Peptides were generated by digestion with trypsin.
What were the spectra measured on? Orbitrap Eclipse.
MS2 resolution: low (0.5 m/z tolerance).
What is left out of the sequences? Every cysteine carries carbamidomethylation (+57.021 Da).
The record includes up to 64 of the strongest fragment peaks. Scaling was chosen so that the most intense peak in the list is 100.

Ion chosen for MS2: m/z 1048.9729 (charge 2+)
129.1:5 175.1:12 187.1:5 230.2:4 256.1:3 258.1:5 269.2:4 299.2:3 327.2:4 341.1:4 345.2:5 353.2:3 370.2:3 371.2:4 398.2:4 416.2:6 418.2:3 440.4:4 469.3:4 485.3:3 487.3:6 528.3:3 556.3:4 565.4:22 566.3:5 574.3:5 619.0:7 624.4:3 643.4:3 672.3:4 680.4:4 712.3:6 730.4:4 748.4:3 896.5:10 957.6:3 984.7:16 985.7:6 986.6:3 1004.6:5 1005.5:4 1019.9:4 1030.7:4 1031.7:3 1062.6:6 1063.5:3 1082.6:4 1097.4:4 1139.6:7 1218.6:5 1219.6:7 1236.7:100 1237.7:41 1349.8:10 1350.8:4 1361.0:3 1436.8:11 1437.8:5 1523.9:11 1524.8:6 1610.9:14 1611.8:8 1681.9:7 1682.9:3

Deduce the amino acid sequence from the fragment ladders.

The precursor, m/z 1048.9729 with charge state 2+, has neutral mass 2095.931 Da.

y series (read from the C-terminus; start 19.018, water plus a proton):
y1 175.1: +156.1 = R
y3 418.2: +243.1 = maybe D + K/Q, or E + N, or G + W, or R + S; order not shown
y4 565.4: +147.2 = F
y5 680.4: +115.0 = D
y7 896.5: +216.1 = maybe D + T, or E + S; order not shown
y? 1082.6: +186.1 = maybe W, or A + D, or E + G, or S + V; order not shown
y? 1139.6: +57.0 = G
y? 1236.7: +97.1 = P
y? 1349.8: +113.1 = L/I
y? 1436.8: +87.0 = S
y? 1523.9: +87.1 = S
y? 1610.9: +87.0 = S
y? 1681.9: +71.0 = A
From: last y ion; to: whole peptide (MH+); difference: 415.0 = a stretch that the mass alone does not identify

From the N-terminus, the b series, with one proton (1.007) as its origin:
b? 129.1: +128.1 = maybe K/Q, or A + G; order not shown
b? 258.1: +129.0 = E
b? 345.2: +87.1 = S
b? 416.2: +71.0 = A
b? 487.3: +71.1 = A
b? 574.3: +87.0 = S
b? 748.4: +174.1 = a mass that would fit S + S

These singly charged ions give only part of the sequence: {128.1}ESAASSSLPG{186.1}{216.1}DF{243.1}R. L = Leu or Ile.

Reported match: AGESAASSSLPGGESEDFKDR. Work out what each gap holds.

128.1: AG, 128.059 by calculation
186.1: GE, 186.064 by calculation
216.1: SE, 216.075 by calculation
243.1: KD, 243.122 by calculation
Whole peptide: calculated 2095.929 Da, measured 2095.931.

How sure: 0.99
What each peak is: {"129.1": "b2", "175.1": "y1", "230.2": "a3", "258.1": "b3", "327.2": "b4-H2O", "345.2": "b4", "398.2": "b5-H2O", "416.2": "b5", "418.2": "y3", "469.3": "b6-H2O", "487.3": "b6", "556.3": "b7-H2O", "565.4": "y4", "566.3": "y4 iso1", "574.3": "b7", "619.0": "y11++", "643.4": "b8-H2O", "680.4": "y5", "730.4": "b9-H2O", "748.4": "b9", "896.5": "y7", "1082.6": "y9", "1139.6": "y10", "1218.6": "y11-H2O", "1219.6": "y11-NH3", "1236.7": "y11", "1237.7": "y11 iso1", "1349.8": "y12", "1350.8": "y12 iso1", "1436.8": "y13", "1437.8": "y13 iso1", "1523.9": "y14", "1524.8": "y14 iso1", "1610.9": "y15", "1611.8": "y15 iso1", "1681.9": "y16", "1682.9": "y16 iso1"}